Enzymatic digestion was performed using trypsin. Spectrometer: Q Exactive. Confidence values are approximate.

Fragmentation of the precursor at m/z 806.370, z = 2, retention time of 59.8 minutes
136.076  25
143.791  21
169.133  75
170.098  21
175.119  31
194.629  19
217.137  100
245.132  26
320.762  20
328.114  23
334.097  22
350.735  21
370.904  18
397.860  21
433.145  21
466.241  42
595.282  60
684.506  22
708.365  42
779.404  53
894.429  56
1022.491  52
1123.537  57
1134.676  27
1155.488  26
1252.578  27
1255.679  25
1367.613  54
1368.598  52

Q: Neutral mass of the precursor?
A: 1610.725 Da. Working: subtract the proton mass 1.00728 from the m/z, then multiply by 2.

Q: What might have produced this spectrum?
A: IMDETQDAIEYQR
Estimated confidence: secure

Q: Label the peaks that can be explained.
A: imm Y 136.076 | y1 175.119 | a2 217.137 | b2 245.132 | y3 466.241 | y4 595.282 | y5 708.365 | y6 779.404 | y7 894.429 | y8 1022.491 | y9 1123.537 | y10 1252.578 | y11 1367.613

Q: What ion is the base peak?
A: m/z 217.137 corresponds to a2, i.e. the first 2 residues (IM), charge 1+, minus CO.

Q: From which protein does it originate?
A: Charged multivesicular body protein 6 (chmp6b, A0A8P4KMM3), residues 126 to 138.

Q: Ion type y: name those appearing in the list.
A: y1, y3, y4, y5, y6, y7, y8, y9, y10 and y11.